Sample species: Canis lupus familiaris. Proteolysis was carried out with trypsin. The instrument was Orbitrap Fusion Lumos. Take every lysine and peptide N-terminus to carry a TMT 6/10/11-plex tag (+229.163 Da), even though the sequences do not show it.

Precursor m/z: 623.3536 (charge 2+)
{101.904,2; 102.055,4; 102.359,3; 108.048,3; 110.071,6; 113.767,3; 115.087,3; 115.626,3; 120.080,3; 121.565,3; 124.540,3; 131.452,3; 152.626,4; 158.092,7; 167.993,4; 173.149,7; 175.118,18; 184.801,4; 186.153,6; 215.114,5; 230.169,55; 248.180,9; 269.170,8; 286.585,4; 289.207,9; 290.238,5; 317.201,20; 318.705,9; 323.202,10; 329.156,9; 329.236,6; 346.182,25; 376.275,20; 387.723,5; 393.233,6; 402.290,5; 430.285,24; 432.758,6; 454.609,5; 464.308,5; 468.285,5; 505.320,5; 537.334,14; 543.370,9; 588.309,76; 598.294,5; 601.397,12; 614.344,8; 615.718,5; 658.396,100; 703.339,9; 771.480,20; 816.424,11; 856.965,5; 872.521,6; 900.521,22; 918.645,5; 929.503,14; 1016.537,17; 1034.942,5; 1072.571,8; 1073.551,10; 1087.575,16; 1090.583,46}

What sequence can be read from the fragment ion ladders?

The precursor, m/z 623.3536 with charge state 2+, has neutral mass 1244.693 Da.

Starting from water plus a proton (19.018), the y series reads from the C-terminus:
y1 175.118: +156.100 = R
y3 346.182: +171.064 = perhaps G + N (order unknown)
y5 588.309: +242.127 = perhaps E + L/I (order unknown)
y6 703.339: +115.030 = D
y7 816.424: +113.085 = L/I
y8 929.503: +113.079 = L/I
End of the y ladder to MH+: 316.20 = S with the terminal +229.16

The b series goes from the N-terminus, and its starting value is a proton (1.007):
b1 317.201: +316.194 = S with the terminal +229.16
b2 430.285: +113.084 = L/I
b3 543.370: +113.085 = L/I
b4 658.396: +115.026 = D
b5 771.480: +113.084 = L/I
b6 900.521: +129.041 = E
Beyond the last b ion, up to the whole peptide (MH+, less water): 327.17 = a gap of unknown composition

Partial sequence: SLLDLE[171.064 Da]R. Each L may be isoleucine.

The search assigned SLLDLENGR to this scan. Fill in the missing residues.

NG weighs 171.064, for the gap of 171.064.
Calculated mass 1244.693 Da; observed 1244.693 Da.

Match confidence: almost certain, 99%
Matched peaks: 102.06 [imm E], 158.09 [y1-NH3], 175.12 [y1], 215.11 [y2-NH3], 230.17 [tag ion], 289.21 [a1], 317.20 [b1], 329.16 [y3-NH3], 346.18 [y3], 402.29 [a2], 430.29 [b2], 543.37 [b3], 588.31 [y5], 614.34 [prec-H2O(2+)], 658.40 [b4], 703.34 [y6], 771.48 [b5], 816.42 [y7], 872.52 [a6], 900.52 [b6], 929.50 [y8]